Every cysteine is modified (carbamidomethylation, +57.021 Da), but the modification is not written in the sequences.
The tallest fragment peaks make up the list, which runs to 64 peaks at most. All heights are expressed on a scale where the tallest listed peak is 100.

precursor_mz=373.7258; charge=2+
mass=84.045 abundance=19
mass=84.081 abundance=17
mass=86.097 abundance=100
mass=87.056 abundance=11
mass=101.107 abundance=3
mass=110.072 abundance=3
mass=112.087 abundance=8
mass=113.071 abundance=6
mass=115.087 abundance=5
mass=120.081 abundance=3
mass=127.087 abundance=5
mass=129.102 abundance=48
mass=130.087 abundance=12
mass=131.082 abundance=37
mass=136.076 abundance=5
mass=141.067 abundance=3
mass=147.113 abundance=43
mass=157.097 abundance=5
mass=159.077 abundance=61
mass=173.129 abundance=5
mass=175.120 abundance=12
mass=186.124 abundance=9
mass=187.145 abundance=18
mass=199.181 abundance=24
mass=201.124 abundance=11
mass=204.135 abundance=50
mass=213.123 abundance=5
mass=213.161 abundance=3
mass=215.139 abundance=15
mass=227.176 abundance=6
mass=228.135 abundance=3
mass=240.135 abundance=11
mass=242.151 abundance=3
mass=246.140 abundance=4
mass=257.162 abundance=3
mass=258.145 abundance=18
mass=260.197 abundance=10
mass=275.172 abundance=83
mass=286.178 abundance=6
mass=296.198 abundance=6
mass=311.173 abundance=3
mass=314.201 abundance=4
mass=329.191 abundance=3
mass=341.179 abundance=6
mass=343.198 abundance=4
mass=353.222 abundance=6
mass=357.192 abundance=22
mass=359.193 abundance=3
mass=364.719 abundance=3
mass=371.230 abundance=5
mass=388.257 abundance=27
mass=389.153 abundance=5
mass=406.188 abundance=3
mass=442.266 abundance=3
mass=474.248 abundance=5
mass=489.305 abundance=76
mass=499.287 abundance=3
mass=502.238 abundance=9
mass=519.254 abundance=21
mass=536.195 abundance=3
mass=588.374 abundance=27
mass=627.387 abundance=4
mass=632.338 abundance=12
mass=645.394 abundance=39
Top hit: TGVTIAGK
Match probability: 0.99
Alternative assignments: none in contention
PTMs: none
Mass error: +4.9 ppm
Intensity explained: 76%
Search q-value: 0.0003
Fragment assignments:
  86.097 imm L/I
  275.172 y_3
  489.305 y_5
  159.077 b_2
  204.135 y_2
  129.102 y_1-18
  147.113 y_1
  645.394 y_7
  131.082 a_2
  588.374 y_6
  388.257 y_4
  258.145 b_3
  187.145 int(TI-28)
  84.081 imm K-17
  215.139 int(TI)
  130.087 y_1-17
  201.124 int(VT)
  240.135 b_3-18
  186.124 y_2-18
  286.178 y_6-17(2+)
  341.179 b_4-18
  157.097 int(GV)
  371.230 y_4-17
  173.129 int(VT-28)
  627.387 y_7-18
  343.198 int(TIAG)
  141.067 b_2-18
  242.151 int(IAG)
  101.107 imm K
  257.162 y_3-18
  359.193 b_4
  364.719 prec-18(2+)

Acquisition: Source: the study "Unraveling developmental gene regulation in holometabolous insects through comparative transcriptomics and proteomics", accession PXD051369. The sample was obtained from Bombyx mori. Sample conditions: material: whole animal; time: pupa, day 3 post-pupation; stage: pupa. Cleaved with trypsin. Run on Orbitrap Exploris 480, fragmented with HCD.